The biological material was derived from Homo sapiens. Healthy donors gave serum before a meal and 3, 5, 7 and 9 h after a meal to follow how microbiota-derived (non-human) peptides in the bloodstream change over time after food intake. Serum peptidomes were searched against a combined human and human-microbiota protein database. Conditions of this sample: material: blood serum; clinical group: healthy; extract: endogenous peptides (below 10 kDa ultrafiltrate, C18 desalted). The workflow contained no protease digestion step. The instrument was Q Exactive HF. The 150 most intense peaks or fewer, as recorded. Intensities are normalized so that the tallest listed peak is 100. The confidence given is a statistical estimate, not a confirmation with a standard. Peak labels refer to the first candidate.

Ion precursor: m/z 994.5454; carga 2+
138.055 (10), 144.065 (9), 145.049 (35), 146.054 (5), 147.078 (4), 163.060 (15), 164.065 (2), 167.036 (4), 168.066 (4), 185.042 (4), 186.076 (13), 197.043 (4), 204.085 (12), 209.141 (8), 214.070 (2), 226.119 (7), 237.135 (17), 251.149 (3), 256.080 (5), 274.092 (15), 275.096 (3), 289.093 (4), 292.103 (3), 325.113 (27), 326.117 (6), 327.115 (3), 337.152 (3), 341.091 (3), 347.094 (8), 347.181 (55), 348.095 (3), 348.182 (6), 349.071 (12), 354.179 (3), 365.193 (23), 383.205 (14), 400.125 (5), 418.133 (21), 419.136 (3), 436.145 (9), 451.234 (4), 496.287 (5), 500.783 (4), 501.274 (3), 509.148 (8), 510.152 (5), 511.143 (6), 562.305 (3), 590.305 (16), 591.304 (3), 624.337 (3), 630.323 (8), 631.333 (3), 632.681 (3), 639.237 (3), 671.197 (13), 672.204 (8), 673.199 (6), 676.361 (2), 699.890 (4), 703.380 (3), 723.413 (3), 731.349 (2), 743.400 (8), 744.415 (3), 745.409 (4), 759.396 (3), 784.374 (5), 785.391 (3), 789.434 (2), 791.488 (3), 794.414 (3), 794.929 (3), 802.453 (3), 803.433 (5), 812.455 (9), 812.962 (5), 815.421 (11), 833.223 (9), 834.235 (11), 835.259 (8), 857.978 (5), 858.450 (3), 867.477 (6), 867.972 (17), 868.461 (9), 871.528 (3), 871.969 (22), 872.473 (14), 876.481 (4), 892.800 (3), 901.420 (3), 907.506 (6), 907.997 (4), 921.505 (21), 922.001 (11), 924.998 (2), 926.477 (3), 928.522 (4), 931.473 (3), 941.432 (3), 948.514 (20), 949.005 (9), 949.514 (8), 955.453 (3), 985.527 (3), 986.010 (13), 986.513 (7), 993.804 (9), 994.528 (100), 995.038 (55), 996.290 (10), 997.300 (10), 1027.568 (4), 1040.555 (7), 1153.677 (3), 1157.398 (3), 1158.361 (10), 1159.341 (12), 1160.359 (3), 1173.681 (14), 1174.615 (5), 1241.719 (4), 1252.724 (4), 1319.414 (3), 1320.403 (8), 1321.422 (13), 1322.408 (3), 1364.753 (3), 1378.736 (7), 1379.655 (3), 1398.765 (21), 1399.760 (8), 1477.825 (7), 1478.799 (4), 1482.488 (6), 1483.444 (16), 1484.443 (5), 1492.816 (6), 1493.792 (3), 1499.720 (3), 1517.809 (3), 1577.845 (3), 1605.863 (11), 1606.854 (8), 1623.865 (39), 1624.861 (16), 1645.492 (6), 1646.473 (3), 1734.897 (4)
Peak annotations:
147.078	y1
209.141	a2
226.119	internal-QP
237.135	b2
251.149	internal-LH
347.181	b3-H2O
348.182	b3-H2O M+1
354.179	internal-QPQ
365.193	b3
383.205	y3
451.234	internal-QPQP
496.287	y4
562.305	a5
590.305	b5
591.304	b5 M+1
624.337	y5
699.890	y12++
703.380	internal-PQVQLH
723.413	y6
794.414	b14-H2O++
794.929	b14-NH3++
803.433	b14++
812.455	y14++
812.962	y14++ M+1
815.421	b7
867.972	y15-NH3++
868.461	y15-NH3++ M+1
871.969	b15++
872.473	b15++ M+1
876.481	y15++
921.505	b16++
922.001	b16++ M+1
931.473	y8-NH3
948.514	y8
949.514	y8 M+1
985.527	precursor-H2O++
986.010	precursor-NH3++
986.513	precursor-NH3++ M+1
1040.555	b9
1173.681	y10
1364.753	b12
1398.765	y12
1399.760	y12 M+1
1492.816	b13
1605.863	b14
1606.854	b14 M+1
1623.865	y14
1624.861	y14 M+1
1734.897	y15-NH3
Potential peptides:
  HVQPQPQPKPQVQLHVQ - 99%
PTMs: none
Molecular formula: C89H142N28O24
Calculated monoisotopic mass: 1987.0752 Da
Bond coverage: 11 of 16
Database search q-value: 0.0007
From protein: Zyxin (ZYX, Q15942)
Taxon: Homo sapiens
Neutral mass: 1987.076 Da
Residues whose order the peaks leave open: H1-V2, P4-Q5, P6-Q7, P8-K9, P10-Q11